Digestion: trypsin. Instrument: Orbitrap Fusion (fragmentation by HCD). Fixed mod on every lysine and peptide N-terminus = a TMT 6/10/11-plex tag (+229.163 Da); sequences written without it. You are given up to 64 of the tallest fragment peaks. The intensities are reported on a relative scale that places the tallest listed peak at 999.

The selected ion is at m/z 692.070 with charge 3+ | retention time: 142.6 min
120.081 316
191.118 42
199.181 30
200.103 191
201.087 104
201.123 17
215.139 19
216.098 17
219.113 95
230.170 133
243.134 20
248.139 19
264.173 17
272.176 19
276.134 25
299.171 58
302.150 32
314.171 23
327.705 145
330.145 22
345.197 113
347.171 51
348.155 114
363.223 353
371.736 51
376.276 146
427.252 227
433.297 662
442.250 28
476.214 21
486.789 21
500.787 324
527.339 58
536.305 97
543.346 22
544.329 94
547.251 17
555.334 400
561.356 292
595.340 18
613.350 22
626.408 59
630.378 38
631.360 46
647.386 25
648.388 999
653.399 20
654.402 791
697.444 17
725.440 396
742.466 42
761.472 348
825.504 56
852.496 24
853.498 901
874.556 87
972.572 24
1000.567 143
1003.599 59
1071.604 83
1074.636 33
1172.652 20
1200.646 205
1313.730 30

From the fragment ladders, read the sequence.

The uncharged mass of the precursor at m/z 692.070 (3+) is 2073.188 Da.

Stepping through the y ions from the C-terminus, beginning from water plus a proton (19.018):
y1 376.276: +357.258 = K(+229.16)
y2 433.297: +57.021 = G
y3 561.356: +128.059 = Q
y4 648.388: +87.032 = S
y5 761.472: +113.084 = L/I
y6 874.556: +113.084 = L/I
y7 1003.599: +129.043 = E
y8 1074.636: +71.037 = A
Remainder from the last y ion to MH+: 999.56 = a gap that this step does not resolve

b series | from N-terminus | start H+ (1.007):
b1 345.197: +344.190 = D with the terminal +229.16
b2 442.250: +97.053 = P
b3 555.334: +113.084 = L/I
b4 654.402: +99.068 = V
b5 725.440: +71.038 = A
b6 853.498: +128.058 = Q
b7 1000.567: +147.069 = F
b8 1071.604: +71.037 = A
b9 1200.646: +129.042 = E
b10 1313.730: +113.084 = L/I

The matching peptide is DPIVAQFAELISQGK; 2073.188 Da is its calculated mass. The masses do not tell L from I, so that choice is not read from the ladders.

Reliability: confident
Interpreted peaks:
m/z 648.388: y4
m/z 853.498: b6
m/z 654.402: b4
m/z 433.297: y2
m/z 555.334: b3
m/z 725.440: b5
m/z 761.472: y5
m/z 120.081: F immonium
m/z 561.356: y3
m/z 427.252: int(AELI)
m/z 1200.646: b9
m/z 200.103: int(AQ)
m/z 376.276: y1
m/z 1000.567: b7
m/z 230.170: whole tag
m/z 348.155: int(FAE)
m/z 345.197: b1
m/z 201.087: int(AE)
m/z 219.113: int(FA)
m/z 544.329: y3-NH3
m/z 874.556: y6
m/z 1071.604: b8
m/z 1003.599: y7
m/z 626.408: a4
m/z 299.171: int(VAQ)
m/z 527.339: a3
m/z 825.504: a6
m/z 347.171: int(AQF)
m/z 631.360: y4-NH3
m/z 191.118: int(FA-CO)
m/z 630.378: y4-H2O
m/z 1074.636: y8
m/z 1313.730: b10
m/z 442.250: b2
m/z 276.134: int(QF)
m/z 972.572: a7
m/z 314.171: int(AEL)
m/z 543.346: y3-H2O
m/z 330.145: int(FAE-H2O)
m/z 476.214: int(QFAE)
m/z 243.134: int(EL)
m/z 1172.652: a9
m/z 215.139: int(EL-CO)
m/z 248.139: int(QF-CO)
m/z 216.098: int(SQ)
m/z 697.444: a5
m/z 201.123: int(IS)